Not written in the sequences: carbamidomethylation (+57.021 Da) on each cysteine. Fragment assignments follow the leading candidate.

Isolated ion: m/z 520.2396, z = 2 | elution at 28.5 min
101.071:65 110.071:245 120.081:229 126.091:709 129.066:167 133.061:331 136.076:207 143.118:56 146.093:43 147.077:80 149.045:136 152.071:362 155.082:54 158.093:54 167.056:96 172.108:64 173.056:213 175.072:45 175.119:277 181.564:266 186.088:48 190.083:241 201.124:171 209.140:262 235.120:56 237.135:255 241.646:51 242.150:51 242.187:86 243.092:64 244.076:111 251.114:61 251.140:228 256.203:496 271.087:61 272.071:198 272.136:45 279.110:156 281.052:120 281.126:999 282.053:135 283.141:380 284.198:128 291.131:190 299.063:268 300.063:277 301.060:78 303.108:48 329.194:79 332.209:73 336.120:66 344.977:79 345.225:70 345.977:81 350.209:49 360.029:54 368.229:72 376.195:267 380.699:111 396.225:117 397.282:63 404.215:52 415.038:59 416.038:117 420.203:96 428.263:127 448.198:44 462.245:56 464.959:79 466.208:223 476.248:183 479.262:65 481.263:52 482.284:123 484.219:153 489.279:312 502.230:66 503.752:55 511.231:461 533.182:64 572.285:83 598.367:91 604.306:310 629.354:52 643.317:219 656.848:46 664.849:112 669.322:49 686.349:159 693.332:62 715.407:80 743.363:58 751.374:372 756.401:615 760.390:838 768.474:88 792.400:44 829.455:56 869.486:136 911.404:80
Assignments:
511.231  precursor-H2O(2+)
751.374  y6
489.279  y4
604.306  y5
175.119  y1
376.195  y3
120.081  Imm-F
272.071  b2-NH3
911.404  y7
101.071  a1
533.182  b4-H2O
271.087  b2-H2O
158.093  y1-NH3
272.136  y2-NH3
Likeliest peptide: QCFDLSNR
Estimated probability: 0.99
Modified residues: only the fixed ones | Formula: C42H66N14O15S | Share of listed intensity explained: 17% | Protein: Pre-mRNA-splicing factor SAD1 (SAD1, P43589) | Residues: 136-143 | Precursor neutral mass: 1038.465 Da | Order not fixed by the main ion series: S6-N7

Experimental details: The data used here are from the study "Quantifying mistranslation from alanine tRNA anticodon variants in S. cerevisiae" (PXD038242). Organism of origin: Saccharomyces cerevisiae. The sample: material: cells; medium: medium lacking leucine and uracil. Proteolysis was carried out with trypsin. Run on Orbitrap Eclipse, fragmented with HCD.